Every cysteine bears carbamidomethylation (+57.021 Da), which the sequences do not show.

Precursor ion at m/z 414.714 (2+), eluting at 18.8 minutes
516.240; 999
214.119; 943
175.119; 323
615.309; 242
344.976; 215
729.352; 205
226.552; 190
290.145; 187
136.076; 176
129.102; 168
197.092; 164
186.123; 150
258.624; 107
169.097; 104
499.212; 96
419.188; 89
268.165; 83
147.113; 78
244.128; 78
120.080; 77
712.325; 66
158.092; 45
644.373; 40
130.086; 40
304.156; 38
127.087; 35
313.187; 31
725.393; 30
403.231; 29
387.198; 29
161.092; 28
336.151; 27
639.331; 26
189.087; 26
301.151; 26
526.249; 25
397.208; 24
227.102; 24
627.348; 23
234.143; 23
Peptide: VNVPEDR
Confidence: high
Formula: C34H57N11O13
Bond coverage: 6 of 6
Source protein: Flavin-dependent thymidylate synthase (thyX, H9UE68)
Position in protein: 125-131
Protein's organism: Fervidobacterium pennivorans
Observed mass: 827.413 Da
Residues whose order the peaks leave open: none
Matched peaks: 158.092: y1-NH3; 175.119: y1; 186.123: a2; 197.092: b2-NH3; 214.119: b2; 227.102: int PE; 258.624: y4 2+; 290.145: y2; 313.187: b3; 419.188: y3; 499.212: y4-NH3; 516.240: y4; 615.309: y5; 712.325: y6-NH3; 729.352: y6

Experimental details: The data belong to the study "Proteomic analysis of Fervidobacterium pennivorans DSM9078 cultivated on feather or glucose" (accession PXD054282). The sample was prepared from Fervidobacterium pennivorans DSM 9078. Proteins were subjected to digestion with trypsin. The instrument in this experiment was Orbitrap Exploris 480.